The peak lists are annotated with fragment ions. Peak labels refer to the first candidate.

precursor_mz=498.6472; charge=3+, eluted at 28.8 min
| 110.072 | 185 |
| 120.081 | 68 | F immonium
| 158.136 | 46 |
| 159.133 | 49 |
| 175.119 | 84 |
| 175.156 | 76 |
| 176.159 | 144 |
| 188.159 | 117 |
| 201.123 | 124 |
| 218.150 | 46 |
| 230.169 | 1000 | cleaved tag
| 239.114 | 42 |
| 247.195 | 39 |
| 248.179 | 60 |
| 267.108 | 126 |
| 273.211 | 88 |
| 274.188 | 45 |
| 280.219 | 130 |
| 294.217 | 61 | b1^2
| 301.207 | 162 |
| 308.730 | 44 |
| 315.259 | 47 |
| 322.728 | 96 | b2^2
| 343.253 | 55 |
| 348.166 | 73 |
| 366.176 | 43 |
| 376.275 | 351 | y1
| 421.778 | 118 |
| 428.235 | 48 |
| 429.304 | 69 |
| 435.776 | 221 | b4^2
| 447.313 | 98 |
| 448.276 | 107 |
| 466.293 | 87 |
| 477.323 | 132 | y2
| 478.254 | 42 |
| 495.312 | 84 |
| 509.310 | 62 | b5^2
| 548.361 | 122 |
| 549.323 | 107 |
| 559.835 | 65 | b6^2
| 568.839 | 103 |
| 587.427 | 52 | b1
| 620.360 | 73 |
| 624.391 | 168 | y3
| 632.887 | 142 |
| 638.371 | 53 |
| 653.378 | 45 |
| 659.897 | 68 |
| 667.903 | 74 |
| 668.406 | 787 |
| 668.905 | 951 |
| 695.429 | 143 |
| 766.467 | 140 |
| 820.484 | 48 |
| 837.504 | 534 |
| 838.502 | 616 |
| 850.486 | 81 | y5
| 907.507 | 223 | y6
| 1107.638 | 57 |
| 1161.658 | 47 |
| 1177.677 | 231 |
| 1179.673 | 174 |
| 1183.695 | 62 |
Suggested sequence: [+229.1629]-K[+229.1629]GPEFTK[+229.1629]
Certainty: 0.99
Modified residues: a TMT 6/10/11-plex tag on the N-terminus, a TMT 6/10/11-plex tag on K1 and a TMT 6/10/11-plex tag on K7 | Molecular formula: C61[13C]12H119N12[15N]3O17 | Calculated mass: 1492.9222 Da | Error: -1.6 ppm | Matched intensity: 27% | Cleavages seen: 5 of 6 | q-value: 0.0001 | Protein match: Regulation of nuclear pre-mRNA domain-containing protein 1A (RPRD1A, Q96P16) | Residues: 73-79 | Species: Homo sapiens | Neutral mass: 1492.920 Da

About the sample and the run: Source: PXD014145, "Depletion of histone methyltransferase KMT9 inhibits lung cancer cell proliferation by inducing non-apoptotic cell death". The sample is from Homo sapiens. Sample details: strain: A549; material: cells; time: 3 days after transfection; medium: DMEM with 10% fetal calf serum; mixed conditions: siControl and siKMT9alpha knock-down, 4 replicates each. The proteins underwent trypsin digestion. Fragment spectra were generated by HCD and measured on Q Exactive.